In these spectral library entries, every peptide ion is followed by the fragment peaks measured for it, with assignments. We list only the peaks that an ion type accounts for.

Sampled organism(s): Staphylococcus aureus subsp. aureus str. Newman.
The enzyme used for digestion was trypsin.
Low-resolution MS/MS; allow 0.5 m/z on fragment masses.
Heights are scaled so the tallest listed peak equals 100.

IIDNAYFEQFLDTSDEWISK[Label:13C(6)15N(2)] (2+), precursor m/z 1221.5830
785.52 (15) "y6"
820.62 (13) "b7-NH3"
872.51 (38) "y7"
873.58 (14) "y7 iso1"
949.58 (16) "b8-NH3"
973.59 (53) "y8"
974.55 (25) "y8 iso1"
1088.56 (95) "y9"
1089.53 (47) "y9 iso1"
1184.79 (13) "y10-NH3"
1201.76 (100) "y10"
1202.66 (15) "y10 iso1"
1241.86 (20) "b10"
1242.89 (11) "b10 iso1"
1336.70 (10) "b11-H2O"
1348.78 (56) "y11"
1349.80 (35) "y11 iso1"
1354.87 (31) "b11"
1355.95 (10) "b11 iso1"
1469.81 (15) "b12"
1470.83 (12) "b12 iso1"
1476.85 (34) "y12"
1477.80 (11) "y12 iso1"
1553.94 (18) "b13-NH3"
1587.93 (11) "y13-H2O"
1605.88 (92) "y13"
1606.87 (38) "y13 iso1"
1752.98 (48) "y14"
1754.01 (54) "y14 iso1"
1902.03 (9) "b16"
Est. probability: 99%

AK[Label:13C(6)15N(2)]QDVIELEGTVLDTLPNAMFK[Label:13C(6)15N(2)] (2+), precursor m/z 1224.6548
550.37 (6) "b5"
663.46 (11) "b6"
715.44 (87) "y6"
716.36 (23) "y6 iso1"
792.57 (12) "b7"
828.66 (20) "y7"
905.56 (44) "b8"
906.56 (10) "b8 iso1"
929.55 (43) "y8"
930.70 (12) "y8 iso1"
1016.74 (9) "b9-H2O"
1034.70 (38) "b9"
1035.63 (18) "b9 iso1"
1044.60 (51) "y9"
1045.76 (15) "y9 iso1"
1091.74 (15) "b10"
1092.75 (6) "b10 iso1"
1112.28 (6) "y20-H2O(2+)"
1140.78 (6) "y10-NH3"
1157.65 (78) "y10"
1158.76 (26) "y10 iso1"
1192.73 (20) "b11"
1256.86 (20) "y11"
1257.84 (15) "y11 iso1"
1273.87 (27) "b12-H2O"
1291.90 (26) "b12"
1292.93 (11) "b12 iso1"
1357.89 (27) "y12"
1358.87 (6) "y12 iso1"
1387.03 (7) "b13-H2O"
1397.94 (6) "y13-NH3"
1405.04 (23) "b13"
1406.02 (10) "b13 iso1"
1414.95 (100) "y13"
1415.91 (48) "y13 iso1"
1519.99 (24) "b14"
1520.93 (21) "b14 iso1"
1525.91 (14) "y14-H2O"
1526.95 (14) "y14-H2O iso1"
1543.91 (54) "y14"
1544.98 (26) "y14 iso1"
1603.09 (7) "b15-H2O"
1620.96 (9) "b15"
1622.03 (9) "b15 iso1"
1657.04 (42) "y15"
1658.03 (20) "y15 iso1"
1716.25 (27) "b16-H2O"
1717.16 (11) "b16-H2O iso1"
1734.12 (43) "b16"
1735.07 (29) "b16 iso1"
1786.09 (31) "y16"
1787.14 (30) "y16 iso1"
1899.07 (24) "y17"
Est. probability: 99%